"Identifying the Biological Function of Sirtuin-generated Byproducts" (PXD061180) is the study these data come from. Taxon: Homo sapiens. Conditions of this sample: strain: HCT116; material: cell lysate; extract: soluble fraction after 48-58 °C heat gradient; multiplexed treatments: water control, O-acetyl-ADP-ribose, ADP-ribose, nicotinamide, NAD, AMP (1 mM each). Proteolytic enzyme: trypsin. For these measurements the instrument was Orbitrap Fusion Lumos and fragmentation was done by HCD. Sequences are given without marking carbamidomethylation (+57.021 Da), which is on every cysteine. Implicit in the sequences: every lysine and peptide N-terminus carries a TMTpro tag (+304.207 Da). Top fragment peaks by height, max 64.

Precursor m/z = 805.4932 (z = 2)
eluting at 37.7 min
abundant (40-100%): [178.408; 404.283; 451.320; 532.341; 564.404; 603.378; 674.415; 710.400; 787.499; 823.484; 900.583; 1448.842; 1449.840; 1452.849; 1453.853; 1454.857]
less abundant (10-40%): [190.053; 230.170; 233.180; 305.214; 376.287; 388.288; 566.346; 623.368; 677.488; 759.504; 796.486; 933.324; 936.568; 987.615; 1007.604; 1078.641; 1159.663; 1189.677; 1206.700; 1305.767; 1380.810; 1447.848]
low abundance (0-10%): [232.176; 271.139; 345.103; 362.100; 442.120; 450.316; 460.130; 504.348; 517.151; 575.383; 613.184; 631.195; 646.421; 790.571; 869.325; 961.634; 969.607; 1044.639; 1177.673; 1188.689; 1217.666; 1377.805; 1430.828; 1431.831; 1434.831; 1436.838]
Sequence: VQAAILSGDK
ID confidence: high
Modified residues: only the fixed ones
Calculated mass: 1608.9696 Da
Mass error: +1.4 ppm
Cleavages seen: 9 of 9
Protein: Heat shock cognate 71 kDa protein (HSPA8, P11142)
Residues: 375-384
Specificity: one end was not made by the enzyme
Residues the ladder does not order: none
Explained peaks:
| m/z | ion |
|---|---|
| 271.139 | internal QAA |
| 305.214 | tag ion |
| 376.287 | a(1) |
| 404.283 | b(1) |
| 451.320 | y(1) |
| 504.348 | a(2) |
| 532.341 | b(2) |
| 566.346 | y(2) |
| 575.383 | a(3) |
| 603.378 | b(3) |
| 623.368 | y(3) |
| 646.421 | a(4) |
| 674.415 | b(4) |
| 710.400 | y(4) |
| 759.504 | a(5) |
| 787.499 | b(5) |
| 796.486 | parent-18^2 |
| 823.484 | y(5) |
| 900.583 | b(6) |
| 936.568 | y(6) |
| 969.607 | b(7)-18 |
| 987.615 | b(7) |
| 1007.604 | y(7) |
| 1044.639 | b(8) |
| 1078.641 | y(8) |
| 1159.663 | b(9) |
| 1188.689 | y(9)-18 |
| 1189.677 | y(9)-17 |
| 1206.700 | y(9) |